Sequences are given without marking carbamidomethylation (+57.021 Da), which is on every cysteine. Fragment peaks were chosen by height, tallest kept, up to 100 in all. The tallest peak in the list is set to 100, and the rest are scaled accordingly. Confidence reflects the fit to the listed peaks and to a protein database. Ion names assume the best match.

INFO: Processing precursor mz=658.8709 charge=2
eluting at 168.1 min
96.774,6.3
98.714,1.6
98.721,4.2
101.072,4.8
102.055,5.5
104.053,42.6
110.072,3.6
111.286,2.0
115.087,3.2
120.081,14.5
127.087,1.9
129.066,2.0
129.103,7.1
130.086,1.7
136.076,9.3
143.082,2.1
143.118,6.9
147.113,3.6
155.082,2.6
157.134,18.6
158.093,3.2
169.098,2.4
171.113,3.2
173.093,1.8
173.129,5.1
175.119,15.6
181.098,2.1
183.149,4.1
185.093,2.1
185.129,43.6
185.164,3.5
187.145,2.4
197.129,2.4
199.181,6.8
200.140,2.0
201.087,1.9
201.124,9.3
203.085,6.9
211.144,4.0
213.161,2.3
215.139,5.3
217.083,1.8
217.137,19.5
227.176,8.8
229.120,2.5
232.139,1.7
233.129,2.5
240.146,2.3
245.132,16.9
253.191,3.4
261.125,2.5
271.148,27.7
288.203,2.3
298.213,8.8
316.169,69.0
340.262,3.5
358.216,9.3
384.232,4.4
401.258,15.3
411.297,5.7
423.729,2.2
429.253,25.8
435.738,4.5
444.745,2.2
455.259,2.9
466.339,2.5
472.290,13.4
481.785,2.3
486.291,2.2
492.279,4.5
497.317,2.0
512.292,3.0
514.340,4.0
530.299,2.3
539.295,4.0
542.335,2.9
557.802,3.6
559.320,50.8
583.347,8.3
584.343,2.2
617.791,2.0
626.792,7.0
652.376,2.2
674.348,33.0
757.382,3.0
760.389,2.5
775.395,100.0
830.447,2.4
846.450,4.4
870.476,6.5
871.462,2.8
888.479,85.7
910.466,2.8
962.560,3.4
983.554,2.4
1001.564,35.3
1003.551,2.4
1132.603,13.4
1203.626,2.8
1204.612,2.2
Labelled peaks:
y_1	175.119
y_2	288.203
y_4	472.290
y_5	559.320
y_6	674.348
y_7	775.395
y_8	888.479
y_8++	444.745
y_9	1001.564
y_10	1132.603
b_2	185.129
b_3	316.169
b_4	429.253
b_5	542.335
y_1-NH3	158.093
y_4-NH3	455.259
y_7-H2O	757.382
y_8-H2O	870.476
y_8-H2O++	435.738
y_9-H2O	983.554
y_9-H2O++	492.279
y_10-H2O++	557.802
a_2	157.134
a_4	401.258
a_5	514.340
int SI-CO	173.129
int SP	185.093
int LT-CO	187.145
int LT-H2O	197.129
int LL-CO	199.181
int SI	201.124
int AM	203.085
int LT	215.139
int TD	217.083
int ML-CO	217.137
int LL	227.176
int ML	245.132
int MLL	358.216
immonium M	104.053
Shortlist:
1. LAMLLTDSPSIR, probability 0.99
Mods: none | Elemental formula: C57H101N15O18S | Monoisotopic mass: 1315.7170 Da | Matched intensity: 74% | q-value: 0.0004 | Precursor neutral mass: 1315.727 Da | Stretches of unproven order: L1-A2, P9-S10

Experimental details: The protein sample was treated with trypsin for digestion. The measurements used Q Exactive as the mass spectrometer and HCD for fragmentation.